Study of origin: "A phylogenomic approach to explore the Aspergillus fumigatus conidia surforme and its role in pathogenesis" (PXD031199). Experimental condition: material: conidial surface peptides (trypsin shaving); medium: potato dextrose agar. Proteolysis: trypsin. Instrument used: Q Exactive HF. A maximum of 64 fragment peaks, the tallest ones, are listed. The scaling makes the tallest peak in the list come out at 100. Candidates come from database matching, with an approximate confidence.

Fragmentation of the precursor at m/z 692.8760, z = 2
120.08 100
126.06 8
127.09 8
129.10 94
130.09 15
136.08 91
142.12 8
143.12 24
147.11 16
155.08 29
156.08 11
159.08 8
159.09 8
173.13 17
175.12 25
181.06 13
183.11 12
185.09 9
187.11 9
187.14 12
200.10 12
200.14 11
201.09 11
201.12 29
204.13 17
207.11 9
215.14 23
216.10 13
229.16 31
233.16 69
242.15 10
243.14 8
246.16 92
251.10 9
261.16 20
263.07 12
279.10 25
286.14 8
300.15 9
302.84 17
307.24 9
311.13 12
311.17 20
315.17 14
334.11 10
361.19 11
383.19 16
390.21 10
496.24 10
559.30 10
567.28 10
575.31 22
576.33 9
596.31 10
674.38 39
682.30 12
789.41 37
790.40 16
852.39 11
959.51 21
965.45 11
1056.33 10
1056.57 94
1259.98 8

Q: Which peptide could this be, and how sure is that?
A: ISQPGIDVTLDAR, probability 99%

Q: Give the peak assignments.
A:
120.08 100 ?
126.06 8 ?
127.09 8 ?
129.10 94 ?
130.09 15 ?
136.08 91 ?
142.12 8 ?
143.12 24 ?
147.11 16 ?
155.08 29 ?
156.08 11 ?
159.08 8 ?
159.09 8 ?
173.13 17 a2
175.12 25 y1
181.06 13 ?
183.11 12 b2-H2O
185.09 9 ?
187.11 9 ?
187.14 12 ?
200.10 12 ?
200.14 11 ?
201.09 11 ?
201.12 29 b2
204.13 17 ?
207.11 9 ?
215.14 23 ?
216.10 13 ?
229.16 31 ?
233.16 69 ?
242.15 10 ?
243.14 8 ?
246.16 92 y2
251.10 9 ?
261.16 20 ?
263.07 12 ?
279.10 25 ?
286.14 8 int(GID)
300.15 9 int(LDA)
302.84 17 ?
307.24 9 ?
311.13 12 ?
311.17 20 b3-H2O
315.17 14 ?
334.11 10 ?
361.19 11 y3
383.19 16 int(PGID)
390.21 10 ?
496.24 10 ?
559.30 10 ?
567.28 10 ?
575.31 22 y5
576.33 9 ?
596.31 10 ?
674.38 39 y6
682.30 12 ?
789.41 37 y7
790.40 16 ?
852.39 11 ?
959.51 21 y9
965.45 11 ?
1056.33 10 ?
1056.57 94 y10
1259.98 8 ?

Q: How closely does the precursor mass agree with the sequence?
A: By calculation the m/z is 692.8752, which means an error of +1.2 ppm.

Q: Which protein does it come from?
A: C-type lysozyme inhibitor domain-containing protein (AFUA_3G03040, Q4WF89, Aspergillus fumigatus), residues 88 to 100.

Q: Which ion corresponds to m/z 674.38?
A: Peak m/z 674.38 -> y6: the last 6 residues (VTLDAR), charge 1+.

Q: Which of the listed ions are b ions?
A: b2.